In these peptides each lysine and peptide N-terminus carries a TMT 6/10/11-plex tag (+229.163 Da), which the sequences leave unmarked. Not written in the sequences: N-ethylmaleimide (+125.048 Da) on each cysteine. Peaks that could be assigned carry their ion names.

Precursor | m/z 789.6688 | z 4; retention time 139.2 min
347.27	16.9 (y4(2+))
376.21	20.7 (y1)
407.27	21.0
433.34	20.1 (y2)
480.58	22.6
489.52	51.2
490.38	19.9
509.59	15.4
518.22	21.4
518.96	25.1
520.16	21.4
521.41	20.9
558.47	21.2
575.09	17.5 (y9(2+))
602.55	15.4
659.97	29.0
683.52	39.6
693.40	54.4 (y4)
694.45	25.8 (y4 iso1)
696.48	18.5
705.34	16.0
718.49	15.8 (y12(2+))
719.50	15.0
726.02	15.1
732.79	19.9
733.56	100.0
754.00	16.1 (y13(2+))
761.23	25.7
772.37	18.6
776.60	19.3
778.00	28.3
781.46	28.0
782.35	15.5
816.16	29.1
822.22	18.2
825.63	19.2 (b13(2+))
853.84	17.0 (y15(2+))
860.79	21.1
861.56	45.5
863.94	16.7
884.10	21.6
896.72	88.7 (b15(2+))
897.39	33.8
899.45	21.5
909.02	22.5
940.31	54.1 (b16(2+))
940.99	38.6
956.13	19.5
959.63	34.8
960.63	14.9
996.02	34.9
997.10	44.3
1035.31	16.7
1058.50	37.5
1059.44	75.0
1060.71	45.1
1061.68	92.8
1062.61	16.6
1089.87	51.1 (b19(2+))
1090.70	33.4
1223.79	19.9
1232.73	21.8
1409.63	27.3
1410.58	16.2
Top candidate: VTNGELLAQYMAEAASELGPSTPYGK, probability 0.90
Chemical formula: C134[13C]8H225N31[15N]2O45S
Monoisotopic mass: 3154.6262 Da
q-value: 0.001
Source protein: Endophilin-B2 (Sh3glb2, Q8R3V5)
Position in protein: 88-113
Protein's organism: Mus musculus
Measured neutral mass: 3154.646 Da
Order not shown by the fragments: V1-M11, A12-E13, L18-G19, P20-T22, P23-Y24

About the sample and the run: The sample derives from Mus musculus. Tissue homogenized with TCEP and iodoacetamide or NEM alkylation, LysC/trypsin digestion, C18 SPE; nanoLC C18 180 min gradient, data-dependent MS/MS on Orbitrap (Fusion/Velos), some experiments with TMT SPS-MS3 quantitation. For digestion, trypsin was used. Acquired on LTQ Orbitrap Velos with CID. MS2 resolution: low (0.5 m/z tolerance).